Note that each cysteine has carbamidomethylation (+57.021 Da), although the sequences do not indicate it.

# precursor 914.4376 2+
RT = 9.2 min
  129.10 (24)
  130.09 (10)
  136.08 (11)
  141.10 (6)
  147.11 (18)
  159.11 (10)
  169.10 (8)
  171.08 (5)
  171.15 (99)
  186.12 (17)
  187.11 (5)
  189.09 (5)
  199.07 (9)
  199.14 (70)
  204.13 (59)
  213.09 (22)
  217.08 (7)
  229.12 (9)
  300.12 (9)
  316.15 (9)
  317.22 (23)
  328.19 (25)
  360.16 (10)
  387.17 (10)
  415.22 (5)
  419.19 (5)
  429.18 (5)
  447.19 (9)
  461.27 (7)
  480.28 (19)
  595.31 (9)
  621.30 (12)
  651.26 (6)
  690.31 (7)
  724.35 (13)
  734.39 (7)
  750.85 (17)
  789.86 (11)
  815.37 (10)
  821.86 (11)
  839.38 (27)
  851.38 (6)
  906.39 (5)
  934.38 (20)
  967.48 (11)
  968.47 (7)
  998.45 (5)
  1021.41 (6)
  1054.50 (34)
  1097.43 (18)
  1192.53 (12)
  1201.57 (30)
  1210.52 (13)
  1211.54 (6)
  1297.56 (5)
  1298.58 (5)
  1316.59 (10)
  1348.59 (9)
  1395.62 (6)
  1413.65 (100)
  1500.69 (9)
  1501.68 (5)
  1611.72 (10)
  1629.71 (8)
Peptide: VVESPDFSKDEDYLGK (99%)
Modified residues: none
Elemental formula: C81H122N18O30
Matched intensity: 78%
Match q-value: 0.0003
Order not shown by the fragments: none
Assignments:
- 1413.65: y12+
- 171.15: a2+
- 199.14: b2+
- 204.13: y2+
- 1054.50: y9+
- 1201.57: y10+
- 839.38: y7+
- 328.19: b3+
- 129.10: y1-H2O+
- 317.22: y3+
- 213.09: PD internal
- 480.28: y4+
- 147.11: y1+
- 186.12: y2-H2O+
- 750.85: y13++
- 724.35: y6+
- 967.48: y8+
- 136.08: imm(Y)
- 1316.59: y11+
- 130.09: y1-NH3+
- 815.37: y14++
- 1611.72: y14-H2O+
- 360.16: PDF internal
- 316.15: VES internal
- 447.19: SPDF internal
- 1500.69: y13+
- 199.07: ES-H2O internal
- 229.12: VE internal
- 300.12: SPD internal
- 1348.59: b12+
- 595.31: y5+
- 1629.71: y14+
- 217.08: ES internal
- 690.31: PDFSKD internal
- 189.09: ES-CO internal
- 187.11: y2-NH3+
- 415.22: b4+
- 1298.58: y11-H2O+

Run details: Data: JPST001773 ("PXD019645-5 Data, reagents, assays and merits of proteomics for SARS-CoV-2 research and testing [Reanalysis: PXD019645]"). The peptides result from digestion with trypsin. Tandem mass spectra were obtained on Orbitrap Fusion Lumos.